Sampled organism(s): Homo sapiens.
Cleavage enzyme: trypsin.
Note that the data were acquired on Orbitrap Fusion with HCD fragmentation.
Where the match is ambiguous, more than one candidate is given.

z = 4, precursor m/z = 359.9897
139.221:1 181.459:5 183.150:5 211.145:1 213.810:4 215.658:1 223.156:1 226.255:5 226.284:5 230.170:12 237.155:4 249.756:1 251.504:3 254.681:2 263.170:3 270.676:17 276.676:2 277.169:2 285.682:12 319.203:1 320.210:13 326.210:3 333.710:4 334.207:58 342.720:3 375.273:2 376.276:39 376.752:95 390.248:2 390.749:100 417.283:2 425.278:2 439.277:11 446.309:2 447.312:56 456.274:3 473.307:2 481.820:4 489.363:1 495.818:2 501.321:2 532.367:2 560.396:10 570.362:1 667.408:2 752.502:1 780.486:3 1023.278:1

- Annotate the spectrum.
  PI-CO internal at 183.150, PI internal at 211.145, whole tag at 230.170, b2++ at 237.155, b3-H2O++ at 276.676, b3-NH3++ at 277.169, b3++ at 285.682, b4++ at 334.207, y1 at 376.276, b5++ at 390.749, b6++ at 439.277, y2 at 447.312, b2-NH3 at 456.274, b2 at 473.307, b7++ at 495.818, y3 at 560.396, b3 at 570.362, b4 at 667.408, a5 at 752.502, b5 at 780.486

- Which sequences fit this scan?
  {"[TMT6plex]-RSPPIPLAK[TMT6plex]": "99%"}

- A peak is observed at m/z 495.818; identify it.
  The peak at m/z 495.818 belongs to b7++, i.e. the first 7 residues (RSPPIPL), charge 2+.